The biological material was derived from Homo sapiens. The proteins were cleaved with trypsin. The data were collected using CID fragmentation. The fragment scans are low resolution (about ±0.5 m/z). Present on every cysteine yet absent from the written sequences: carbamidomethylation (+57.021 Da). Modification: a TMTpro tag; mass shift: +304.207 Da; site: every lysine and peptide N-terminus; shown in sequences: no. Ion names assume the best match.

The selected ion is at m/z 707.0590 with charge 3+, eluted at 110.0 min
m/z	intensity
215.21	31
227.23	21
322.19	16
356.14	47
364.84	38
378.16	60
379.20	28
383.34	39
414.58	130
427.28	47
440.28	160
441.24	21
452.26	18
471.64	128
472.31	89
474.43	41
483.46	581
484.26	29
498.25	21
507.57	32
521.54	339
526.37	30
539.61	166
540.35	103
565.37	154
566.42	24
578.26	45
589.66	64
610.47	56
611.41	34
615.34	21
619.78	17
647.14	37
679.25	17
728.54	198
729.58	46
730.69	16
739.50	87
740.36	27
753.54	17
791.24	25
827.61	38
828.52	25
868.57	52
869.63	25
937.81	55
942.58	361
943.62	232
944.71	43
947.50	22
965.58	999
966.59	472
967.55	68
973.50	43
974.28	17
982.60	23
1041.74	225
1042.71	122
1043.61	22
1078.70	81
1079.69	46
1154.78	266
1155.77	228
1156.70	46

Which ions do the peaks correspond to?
{"383.34": "y3", "440.28": "y4", "610.47": "y6", "739.50": "y7", "868.57": "y8", "965.58": "y9", "483.46": "y9^2+", "1078.70": "y10", "589.66": "y11^2+", "647.14": "y12^2+", "565.37": "b2", "728.54": "b3", "827.61": "b4", "414.58": "b4^2+", "942.58": "b5", "1041.74": "b6", "521.54": "b6^2+", "1154.78": "b7", "791.24": "b11^2+", "937.81": "b14^2+", "441.24": "y4 M+1", "566.42": "b2 M+1", "729.58": "b3 M+1", "740.36": "y7 M+1", "828.52": "b4 M+1", "869.63": "y8 M+1", "943.62": "b5 M+1", "966.59": "y9 M+1", "1042.71": "b6 M+1", "1079.69": "y10 M+1", "1155.77": "b7 M+1"}

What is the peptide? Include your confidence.
FIYVDVLPEEAVGHAR
P(correct): 0.99
Next best: none

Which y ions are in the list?
y3, y4, y6, y7, y8, y9, y10, y11 and y12.